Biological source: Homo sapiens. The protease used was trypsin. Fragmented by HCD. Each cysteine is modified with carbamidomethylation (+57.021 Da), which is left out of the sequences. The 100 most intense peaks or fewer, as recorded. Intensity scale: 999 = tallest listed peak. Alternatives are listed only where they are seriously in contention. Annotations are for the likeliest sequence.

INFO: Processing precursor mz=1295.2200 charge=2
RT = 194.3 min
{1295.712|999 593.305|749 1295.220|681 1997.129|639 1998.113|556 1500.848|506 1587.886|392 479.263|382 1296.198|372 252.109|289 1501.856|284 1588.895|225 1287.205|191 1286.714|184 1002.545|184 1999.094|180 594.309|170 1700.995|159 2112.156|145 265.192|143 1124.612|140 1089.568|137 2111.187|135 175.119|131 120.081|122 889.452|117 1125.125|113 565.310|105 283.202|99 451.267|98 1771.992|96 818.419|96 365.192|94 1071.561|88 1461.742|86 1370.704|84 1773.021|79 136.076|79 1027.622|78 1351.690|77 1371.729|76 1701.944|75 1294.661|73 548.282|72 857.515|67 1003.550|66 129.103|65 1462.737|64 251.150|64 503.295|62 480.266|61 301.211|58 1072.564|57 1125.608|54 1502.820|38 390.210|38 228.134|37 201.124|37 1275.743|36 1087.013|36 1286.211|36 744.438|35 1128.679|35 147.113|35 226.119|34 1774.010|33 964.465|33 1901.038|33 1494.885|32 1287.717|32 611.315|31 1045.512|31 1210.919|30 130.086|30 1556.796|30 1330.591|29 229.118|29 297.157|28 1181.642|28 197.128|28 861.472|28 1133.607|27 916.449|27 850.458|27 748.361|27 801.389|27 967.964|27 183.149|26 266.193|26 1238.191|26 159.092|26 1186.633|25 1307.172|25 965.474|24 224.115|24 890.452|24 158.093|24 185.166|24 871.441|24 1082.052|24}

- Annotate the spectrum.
  175.119 [y1], 390.210 [y3], 503.295 [y4], 744.438 [y6], 857.515 [y7], 1027.622 [y9], 1128.679 [y10], 1275.743 [y11], 1500.848 [y13], 1587.886 [y14], 1700.995 [y15], 1771.992 [y16], 1997.129 [y18], 2111.187 [y19], 1124.612 [y20^2], 229.118 [b2], 479.263 [b4], 593.305 [b5], 818.419 [b7], 889.452 [b8], 1002.545 [b9], 1089.568 [b10], 1186.633 [b11], 1461.742 [b13], 158.093 [y1-NH3], 801.389 [b7-NH3], 871.441 [b8-H2O], 1071.561 [b10-H2O], 201.124 [a2], 451.267 [a4], 565.310 [a5], 1286.211 [precursor-H2O^2], 1286.714 [precursor-NH3^2], 1295.220 [precursor^2], 224.115 [internal-HN-CO], 226.119 [internal-PQ], 251.150 [internal-IH], 252.109 [internal-HN], 297.157 [internal-PQA], 365.192 [internal-IHN], 120.081 [imm. F], 480.266 [b4 M+1], 594.309 [b5 M+1], 890.452 [b8 M+1], 1003.550 [b9 M+1], 1072.564 [b10-H2O M+1], 1287.205 [precursor-NH3^2 M+1], 1287.717 [precursor-NH3^2 M+2], 1295.712 [precursor^2 M+1], 1462.737 [b13 M+1], 1501.856 [y13 M+1], 1588.895 [y14 M+1]

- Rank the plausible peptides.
  DIIHNPQALSPQFTGILQLLQSR [90%]

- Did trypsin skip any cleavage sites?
  Zero.

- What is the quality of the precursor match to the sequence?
  Theoretical m/z = 1295.2110, thus error = +6.9 ppm.